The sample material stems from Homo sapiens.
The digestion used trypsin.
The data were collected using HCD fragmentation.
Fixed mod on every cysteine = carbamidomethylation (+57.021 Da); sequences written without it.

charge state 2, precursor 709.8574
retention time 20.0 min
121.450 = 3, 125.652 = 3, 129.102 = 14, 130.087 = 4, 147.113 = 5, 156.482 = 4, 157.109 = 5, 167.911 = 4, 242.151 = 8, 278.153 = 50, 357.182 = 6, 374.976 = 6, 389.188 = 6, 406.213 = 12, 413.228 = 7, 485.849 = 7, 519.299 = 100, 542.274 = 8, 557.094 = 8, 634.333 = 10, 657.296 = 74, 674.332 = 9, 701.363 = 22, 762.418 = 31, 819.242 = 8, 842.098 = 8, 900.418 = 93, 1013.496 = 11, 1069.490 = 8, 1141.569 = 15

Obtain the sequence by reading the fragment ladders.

Since the precursor at m/z 709.8574 has charge 2+, its neutral mass is 1417.700 Da.

Stepping through the y ions from the C-terminus, beginning from water plus a proton (19.018):
y1 147.113: +128.095 = K
y2 278.153: +131.040 = M
y3 406.213: +128.060 = Q
y4 519.299: +113.086 = L/I
y5 634.333: +115.034 = D
y6 762.418: +128.085 = K
Last y ion to MH+: 656.29 = an open gap

From a start of one proton (1.007), the b ions read from the N-terminal end:
b 413.228: +412.221 = an open gap
b 542.274: +129.046 = E
b 657.296: +115.022 = D
b 900.418: +243.122 = a gap consistent with D + K, or R + S
b 1013.496: +113.078 = L/I
b 1141.569: +128.073 = Q
From the last b ion to the whole peptide (MH+ - H2O): 259.13 = a gap consistent with K + M

Reading, N- to C-terminus: [412.221 Da]EDKDLQMK (unresolved stretches are given as masses). L = Leu or Ile.

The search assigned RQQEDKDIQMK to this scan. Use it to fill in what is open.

412.221 Da is RQQ, whose residues add up to 412.218.
Its calculated mass is 1417.698 Da, and the precursor gives 1417.700.

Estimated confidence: 99%
Labelled peaks: 129.102 = y1-H2O, 130.087 = y1-NH3, 147.113 = y1, 242.151 = int IQ, 278.153 = y2, 389.188 = y3-NH3, 406.213 = y3, 413.228 = b3, 519.299 = y4, 542.274 = b4, 634.333 = y5, 657.296 = b5, 762.418 = y6, 900.418 = b7, 1013.496 = b8, 1141.569 = b9